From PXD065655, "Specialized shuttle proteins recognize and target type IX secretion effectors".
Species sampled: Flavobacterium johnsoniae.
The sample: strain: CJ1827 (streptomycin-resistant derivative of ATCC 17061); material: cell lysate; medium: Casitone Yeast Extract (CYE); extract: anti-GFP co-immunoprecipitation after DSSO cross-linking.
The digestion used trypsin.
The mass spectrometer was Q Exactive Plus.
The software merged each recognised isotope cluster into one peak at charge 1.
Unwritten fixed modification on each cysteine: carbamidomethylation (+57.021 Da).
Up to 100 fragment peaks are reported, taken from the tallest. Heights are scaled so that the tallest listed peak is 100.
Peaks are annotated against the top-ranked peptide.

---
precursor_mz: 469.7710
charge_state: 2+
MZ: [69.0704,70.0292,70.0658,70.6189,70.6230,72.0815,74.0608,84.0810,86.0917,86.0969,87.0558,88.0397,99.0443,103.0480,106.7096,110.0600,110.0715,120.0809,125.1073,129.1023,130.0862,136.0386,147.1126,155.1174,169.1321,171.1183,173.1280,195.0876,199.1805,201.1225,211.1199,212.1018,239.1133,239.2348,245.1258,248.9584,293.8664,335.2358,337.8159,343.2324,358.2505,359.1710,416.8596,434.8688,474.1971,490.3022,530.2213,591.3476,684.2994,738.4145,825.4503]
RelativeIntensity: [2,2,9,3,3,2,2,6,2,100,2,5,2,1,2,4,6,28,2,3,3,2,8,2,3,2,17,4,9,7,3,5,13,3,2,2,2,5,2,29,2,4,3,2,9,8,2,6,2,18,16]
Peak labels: y1 +K at 147.1126, y3 +PV at 343.2324, y4 +F at 490.3022, y5 +T at 591.3476, y6 +F at 738.4145, y7 +S at 825.4503, b2 +LS at 201.1225, y1-H2O at 129.1023, y1-NH3 at 130.0862, a2 at 173.1280, internal-FP at 245.1258, imm. P at 70.0658, imm. V at 72.0815, imm. T at 74.0608, imm. K-NH3 at 84.0810, imm. L/I at 86.0969, imm. F at 120.0809
First choice: LSFTFPVK
Estimated probability: 99%
PTMs: none
Monoisotopic mass: 937.5273 Da
Bond coverage: 6 of 7
Measured neutral mass: 937.527 Da
Residues whose order the peaks leave open: P6-V7